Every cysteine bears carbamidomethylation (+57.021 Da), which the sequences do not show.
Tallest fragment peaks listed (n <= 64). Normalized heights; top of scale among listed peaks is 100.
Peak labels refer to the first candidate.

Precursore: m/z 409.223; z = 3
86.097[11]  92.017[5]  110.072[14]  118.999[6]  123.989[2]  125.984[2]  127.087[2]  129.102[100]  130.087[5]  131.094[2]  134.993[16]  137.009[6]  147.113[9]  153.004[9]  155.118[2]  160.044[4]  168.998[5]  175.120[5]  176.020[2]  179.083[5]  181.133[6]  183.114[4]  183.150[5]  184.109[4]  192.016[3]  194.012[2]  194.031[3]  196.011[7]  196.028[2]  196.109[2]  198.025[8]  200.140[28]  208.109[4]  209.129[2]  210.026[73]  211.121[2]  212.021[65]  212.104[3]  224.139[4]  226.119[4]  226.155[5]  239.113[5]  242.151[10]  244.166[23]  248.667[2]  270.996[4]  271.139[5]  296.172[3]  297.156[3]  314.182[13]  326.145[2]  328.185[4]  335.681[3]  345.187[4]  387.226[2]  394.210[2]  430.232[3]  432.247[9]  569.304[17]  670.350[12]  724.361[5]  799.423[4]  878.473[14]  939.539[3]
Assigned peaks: [(147.113, "y1 +K"), (670.350, "y6"), (335.681, "y6 2+"), (200.140, "b2 +KA"), (314.182, "b3 +N"), (878.473, "b8"), (129.102, "y1-H2O"), (130.087, "y1-NH3"), (183.114, "b2-NH3"), (296.172, "b3-H2O"), (297.156, "b3-NH3"), (86.097, "Imm-L/I")]
Candidate: KANELPQPSNK
Conf.: 0.98
Close rivals: none in contention
Formula: C52H88N16O18; Monoisotopic mass: 1224.6463 Da; Share of listed intensity explained: 34%; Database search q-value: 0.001; From protein: 3-hydroxy-3-methylglutaryl-coenzyme A reductase 2 (HMG2, P12684); Protein positions: 1025-1035; Taxon: Saccharomyces cerevisiae; Measured neutral mass: 1224.647 Da; Termini: one end was not made by the enzyme

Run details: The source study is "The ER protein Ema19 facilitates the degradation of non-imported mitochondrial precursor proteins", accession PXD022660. The study's record names Chlamydomonas reinhardtii and Saccharomyces cerevisiae. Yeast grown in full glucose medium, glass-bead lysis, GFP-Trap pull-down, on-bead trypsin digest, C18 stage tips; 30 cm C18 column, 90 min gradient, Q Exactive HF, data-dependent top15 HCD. Conditions of this sample: material: cell lysate; medium: full medium with 2% glucose; extract: GFP-Trap co-immunoprecipitation, on-bead tryptic digest. Proteolysis was carried out with trypsin. Acquisition instrument: Q Exactive HF. Peaks come from MaxQuant's processed lists, in which most multiply charged fragments are given as 1+.